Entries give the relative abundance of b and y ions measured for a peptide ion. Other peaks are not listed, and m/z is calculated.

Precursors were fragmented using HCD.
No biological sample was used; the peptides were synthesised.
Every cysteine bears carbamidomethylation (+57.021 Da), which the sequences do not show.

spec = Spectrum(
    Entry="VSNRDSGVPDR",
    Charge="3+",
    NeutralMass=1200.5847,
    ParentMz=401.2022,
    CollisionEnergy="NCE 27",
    mzs=[175.119,187.108,194.103,290.146,358.670,387.199,486.267,508.249,551.765,630.321,716.332,745.348,815.401],
    intensities=[160,20,150,40,10,519,10,220,999,20,370,10,50],
    ann=["y1","b2","y3^2","y2","b7^2","y3","y4","y9^2","y10^2","y6","b7","y7","b8"]
)

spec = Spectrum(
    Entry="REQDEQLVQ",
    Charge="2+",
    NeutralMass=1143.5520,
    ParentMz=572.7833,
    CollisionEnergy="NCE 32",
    mzs=[147.076,246.145,329.643,393.672,414.210,450.215,529.237,658.279,786.338,899.422,998.490],
    intensities=[719,200,90,50,50,40,160,190,899,999,609],
    ann=["y1","y2","b5^2","b6^2","b3","b7^2","b4","b5","b6","b7","b8"]
)

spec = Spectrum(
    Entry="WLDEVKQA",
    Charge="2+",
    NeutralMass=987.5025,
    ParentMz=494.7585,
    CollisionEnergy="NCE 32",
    mzs=[218.114,300.171,346.208,386.205,415.198,445.277,544.240,574.320,643.309,689.346,802.430],
    intensities=[480,280,999,50,90,360,110,210,80,989,500],
    ann=["y2","b2","y3","b6^2","b3","y4","b4","y5","b5","y6","y7"]
)

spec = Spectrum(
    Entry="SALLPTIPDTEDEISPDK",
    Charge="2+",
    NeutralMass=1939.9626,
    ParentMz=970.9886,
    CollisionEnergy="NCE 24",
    mzs=[147.113,159.076,272.160,359.193,385.245,446.225,559.309,583.345,679.820,696.429,778.870,835.412,1033.468,1245.548,1358.632,1459.680,1495.753,1556.733],
    intensities=[20,30,799,40,280,80,10,100,40,180,929,190,20,899,60,60,20,999],
    ann=["y1","b2","b3","y3","b4","y4","y5","b6","y12^2","b7","y14^2","y15^2","y9","y11","y12","y13","b14","y14"]
)

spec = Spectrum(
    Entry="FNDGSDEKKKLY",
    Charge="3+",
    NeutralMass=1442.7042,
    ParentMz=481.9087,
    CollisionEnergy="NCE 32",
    mzs=[182.081,262.119,295.165,340.229,404.750,423.260,462.263,505.779,534.290,551.355,591.804,648.825,679.450,808.493,923.520,1010.552,1067.573],
    intensities=[400,180,370,40,80,200,110,170,839,170,999,739,130,90,80,60,60],
    ann=["y1","b2","y2","y5^2","y6^2","y3","y7^2","y8^2","y9^2","y4","y10^2","y11^2","y5","y6","y7","y8","y9"]
)

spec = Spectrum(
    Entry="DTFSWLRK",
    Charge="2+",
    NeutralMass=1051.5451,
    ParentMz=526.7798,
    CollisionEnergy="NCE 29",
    mzs=[147.113,217.082,301.692,303.214,345.208,364.150,416.298,418.742,451.182,453.727,469.266,602.377,689.409,836.478,906.447],
    intensities=[100,380,30,130,80,70,240,989,90,10,599,430,999,579,80],
    ann=["y1","b2","y4^2","y2","y5^2","b3","y3","y6^2","b4","b7^2","y7^2","y4","y5","y6","b7"]
)

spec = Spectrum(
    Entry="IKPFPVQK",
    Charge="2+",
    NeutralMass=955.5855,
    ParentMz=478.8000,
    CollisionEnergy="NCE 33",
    mzs=[147.113,242.186,275.171,358.211,374.240,422.258,471.293,618.361,715.414,843.509],
    intensities=[90,90,140,120,50,70,999,150,809,20],
    ann=["y1","b2","y2","y6^2","y3","y7^2","y4","y5","y6","y7"]
)

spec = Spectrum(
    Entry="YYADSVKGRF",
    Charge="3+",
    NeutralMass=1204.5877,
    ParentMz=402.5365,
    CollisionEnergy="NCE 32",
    mzs=[166.086,254.156,303.690,322.187,347.206,379.209,404.719,440.238,507.304,521.769,606.372,693.404,808.431,879.468],
    intensities=[200,40,80,40,280,440,360,519,999,240,280,519,639,240],
    ann=["y1","y4^2","y5^2","y2","y6^2","y3","y7^2","y8^2","y4","y9^2","y5","y6","y7","y8"]
)

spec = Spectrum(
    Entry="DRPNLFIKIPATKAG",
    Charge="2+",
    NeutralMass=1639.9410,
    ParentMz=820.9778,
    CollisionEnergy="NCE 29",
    mzs=[272.135,275.171,376.219,544.309,549.327,596.315,597.853,657.393,683.896,743.383,747.943,763.464,783.462,785.488,856.468,984.562,1097.647,1265.736,1366.784,1369.820],
    intensities=[208,333,208,916,83,125,83,125,125,125,708,291,624,83,250,458,999,125,125,83],
    ann=["b2","y3","y4","y6","b9^2","b5","b10^2","y7","b12^2","b6","b13^2","y14^2","b14^2","y8","b7","b8","b9","b11","b12","y13"]
)

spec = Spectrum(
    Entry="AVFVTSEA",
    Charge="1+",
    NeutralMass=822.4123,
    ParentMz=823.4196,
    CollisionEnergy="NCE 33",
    mzs=[171.113,219.098,306.130,318.181,407.177,417.250,506.246,518.297],
    intensities=[300,60,70,999,70,130,30,70],
    ann=["b2","y2","y3","b3","y4","b4","y5","b5"]
)

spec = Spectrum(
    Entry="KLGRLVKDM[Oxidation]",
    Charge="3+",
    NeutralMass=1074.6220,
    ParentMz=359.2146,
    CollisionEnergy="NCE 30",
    mzs=[166.053,281.080,334.234,398.282,409.175,417.729,455.795,474.271,508.244,621.328,667.461,834.450],
    intensities=[150,140,30,20,80,320,20,999,30,30,250,10],
    ann=["y1","y2","b6^2","b7^2","y3","y7^2","b8^2","y8^2","y4","y5","b6","y7"]
)

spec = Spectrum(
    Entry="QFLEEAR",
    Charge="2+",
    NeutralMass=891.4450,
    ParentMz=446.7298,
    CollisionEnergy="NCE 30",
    mzs=[175.119,246.156,276.134,309.166,375.199,389.218,504.241,617.325,764.394],
    intensities=[230,539,40,90,490,30,889,999,150],
    ann=["y1","y2","b2","y5^2","y3","b3","y4","y5","y6"]
)